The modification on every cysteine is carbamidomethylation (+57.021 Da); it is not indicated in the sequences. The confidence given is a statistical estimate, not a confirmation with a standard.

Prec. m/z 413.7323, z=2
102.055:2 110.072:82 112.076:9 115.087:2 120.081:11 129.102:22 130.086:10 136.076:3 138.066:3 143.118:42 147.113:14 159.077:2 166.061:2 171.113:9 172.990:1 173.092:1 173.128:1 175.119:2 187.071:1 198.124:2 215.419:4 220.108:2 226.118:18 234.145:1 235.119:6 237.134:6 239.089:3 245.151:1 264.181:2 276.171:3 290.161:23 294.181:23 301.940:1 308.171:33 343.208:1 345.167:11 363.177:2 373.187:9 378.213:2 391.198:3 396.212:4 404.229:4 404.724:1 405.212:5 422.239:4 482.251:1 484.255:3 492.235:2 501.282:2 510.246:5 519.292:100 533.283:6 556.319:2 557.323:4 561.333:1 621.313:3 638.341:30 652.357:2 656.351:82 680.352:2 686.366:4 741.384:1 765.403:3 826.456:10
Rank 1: AVHPQFK
Chance of being right: 0.99
Theoretical neutral mass: 825.4497 Da; Share of listed intensity explained: 81%; Bond coverage: 6 of 6; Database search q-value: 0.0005; From protein: Isochorismatase domain-containing protein 2 (ISOC2, Q96AB3); Taxon: Homo sapiens; Specificity: one end was not made by the enzyme
Assigned peaks:
- 519.292: y4
- 110.072: H immonium
- 656.351: y5
- 143.118: a2
- 308.171: b3
- 294.181: y2
- 290.161: b3-H2O
- 129.102: y1-H2O
- 226.118: internal PQ
- 147.113: y1
- 120.081: F immonium
- 826.456: prec
- 130.086: y1-NH3
- 373.187: internal PQF
- 171.113: b2
- 237.134: internal VH
- 235.119: internal HP
- 533.283: b5
- 510.246: internal HPQF
- 422.239: y3
- 404.229: y3-H2O
- 276.171: y2-H2O
- 378.213: y6^2+
- 652.357: a6
- 501.282: y4-H2O
- 363.177: internal HPQ
- 680.352: b6
- 198.124: internal PQ-CO
- 404.724: prec-H2O^2+

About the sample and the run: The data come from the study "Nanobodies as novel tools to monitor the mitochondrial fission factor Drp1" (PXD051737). The biological source of the sample is Homo sapiens. Recorded for this sample: strain: U2OS; material: cell lysate pull-down (bound fraction); extract: nanotrap immunoprecipitation. The peptides result from digestion with trypsin. The instrument used was Q Exactive HF. Processing: isotope clusters collapsed and converted to charge 1; other peaks left as measured.